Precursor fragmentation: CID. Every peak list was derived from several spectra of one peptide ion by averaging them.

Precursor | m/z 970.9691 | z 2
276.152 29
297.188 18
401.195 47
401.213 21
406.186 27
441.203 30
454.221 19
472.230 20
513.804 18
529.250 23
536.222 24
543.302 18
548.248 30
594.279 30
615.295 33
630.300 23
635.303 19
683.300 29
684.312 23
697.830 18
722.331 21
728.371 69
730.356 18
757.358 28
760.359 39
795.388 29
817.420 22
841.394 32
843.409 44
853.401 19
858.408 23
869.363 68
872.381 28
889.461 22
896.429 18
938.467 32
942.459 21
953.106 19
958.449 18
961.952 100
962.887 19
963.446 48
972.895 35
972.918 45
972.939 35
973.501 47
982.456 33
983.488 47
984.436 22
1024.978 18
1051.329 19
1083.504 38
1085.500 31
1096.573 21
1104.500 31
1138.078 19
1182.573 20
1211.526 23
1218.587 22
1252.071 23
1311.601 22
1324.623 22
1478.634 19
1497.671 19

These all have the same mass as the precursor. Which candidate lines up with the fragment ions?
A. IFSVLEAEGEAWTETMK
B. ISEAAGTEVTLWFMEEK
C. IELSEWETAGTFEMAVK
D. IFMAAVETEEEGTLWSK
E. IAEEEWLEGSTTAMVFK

B

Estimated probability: 0.99
Peak identities: y2 276.152; b4 401.195; TLW internal 401.213; b5-H2O 454.221; b5 472.230; b6 529.250; y4 536.222; b7 630.300; y5 683.300; y5 iso1 684.312; y11-H2O++ 697.830; b9 858.408; y6 869.363; precursor-H2O++ 961.952; y7 982.456; y8 1083.504; y9 1182.573; y10 1311.601